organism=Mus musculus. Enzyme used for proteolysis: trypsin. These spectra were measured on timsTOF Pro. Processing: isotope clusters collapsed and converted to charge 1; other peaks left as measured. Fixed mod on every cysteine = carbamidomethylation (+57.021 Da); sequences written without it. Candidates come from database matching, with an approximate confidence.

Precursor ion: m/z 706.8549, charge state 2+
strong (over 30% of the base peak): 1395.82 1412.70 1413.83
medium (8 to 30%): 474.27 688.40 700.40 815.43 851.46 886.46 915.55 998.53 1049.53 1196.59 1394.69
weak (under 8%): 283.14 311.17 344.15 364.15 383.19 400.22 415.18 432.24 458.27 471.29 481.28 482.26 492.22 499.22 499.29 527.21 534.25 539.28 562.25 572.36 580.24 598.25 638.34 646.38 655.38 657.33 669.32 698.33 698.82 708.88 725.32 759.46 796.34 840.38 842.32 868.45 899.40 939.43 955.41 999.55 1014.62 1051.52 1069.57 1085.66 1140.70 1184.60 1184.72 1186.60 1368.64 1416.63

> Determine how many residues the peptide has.
Residue count: 11.

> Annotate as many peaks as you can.
ion	m/z
y4	474.27
y5 +K[hydroxyisobutyryl]	688.40
y6 +Y	851.46
y7 +F	998.53
y8 +A	1069.57
y9 +D	1184.60
y10²⁺ +E	657.33
b3 +VED	344.15
b4 +A	415.18
b5 +F	562.25
b6 +Y	725.32
y3-NH3	400.22
a5	534.25
prec	1412.70

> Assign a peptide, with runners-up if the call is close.
VEDAFYK[hydroxyisobutyryl]GELR, 90%

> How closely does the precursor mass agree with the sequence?
The calculated value is m/z 706.8564, and the resulting error is -2.2 ppm.

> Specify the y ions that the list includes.
y4, y5, y6, y7, y8, y9 and y10.